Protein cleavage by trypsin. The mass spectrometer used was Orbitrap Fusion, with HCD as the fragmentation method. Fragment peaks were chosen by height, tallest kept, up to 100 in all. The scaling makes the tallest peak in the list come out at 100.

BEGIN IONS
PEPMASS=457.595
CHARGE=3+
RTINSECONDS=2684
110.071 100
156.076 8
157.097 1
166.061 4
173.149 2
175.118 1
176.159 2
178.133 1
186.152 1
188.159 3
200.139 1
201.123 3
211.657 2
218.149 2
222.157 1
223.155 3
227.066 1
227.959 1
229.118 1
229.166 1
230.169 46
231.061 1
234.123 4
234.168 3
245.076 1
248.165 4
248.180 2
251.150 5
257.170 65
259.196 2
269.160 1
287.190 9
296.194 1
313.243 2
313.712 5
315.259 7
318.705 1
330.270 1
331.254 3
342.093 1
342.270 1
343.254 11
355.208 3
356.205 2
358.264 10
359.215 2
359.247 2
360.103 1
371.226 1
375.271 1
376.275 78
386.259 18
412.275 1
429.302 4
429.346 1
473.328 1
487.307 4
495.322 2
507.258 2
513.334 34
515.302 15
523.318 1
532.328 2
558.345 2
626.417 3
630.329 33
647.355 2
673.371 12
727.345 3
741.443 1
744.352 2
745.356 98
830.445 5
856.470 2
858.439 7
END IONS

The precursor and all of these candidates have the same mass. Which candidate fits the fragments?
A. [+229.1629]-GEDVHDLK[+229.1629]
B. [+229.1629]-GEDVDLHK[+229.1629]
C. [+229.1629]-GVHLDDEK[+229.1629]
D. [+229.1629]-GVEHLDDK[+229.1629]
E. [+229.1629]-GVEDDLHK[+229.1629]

The answer is E. b and y ions with a match: 5 for A, 11 for B, 5 for C, 5 for D and 14 for E.

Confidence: 0.99
Interpreted peaks:
110.071  H immonium
745.356  b(5)+
376.275  y(1)+
257.170  y(2)++
230.169  cleaved tag
513.334  y(2)+
630.329  b(4)+
386.259  b(2)+
515.302  b(3)+
358.264  a(2)+
287.190  b(1)+
858.439  b(6)+
251.150  internal-LH
830.445  a(6)+
313.712  y(3)++
487.307  a(3)+
727.345  b(5)-H2O+
223.155  internal-LH-CO
201.123  internal-VE-CO
626.417  y(3)+
495.322  y(2)-H2O+
259.196  a(1)+
359.247  y(1)-NH3+
856.470  y(5)+
371.226  y(4)++
227.066  internal-ED-H2O
342.093  internal-EDD-H2O
229.118  internal-VE
360.103  internal-EDD
245.076  internal-ED
741.443  y(4)+
231.061  internal-DD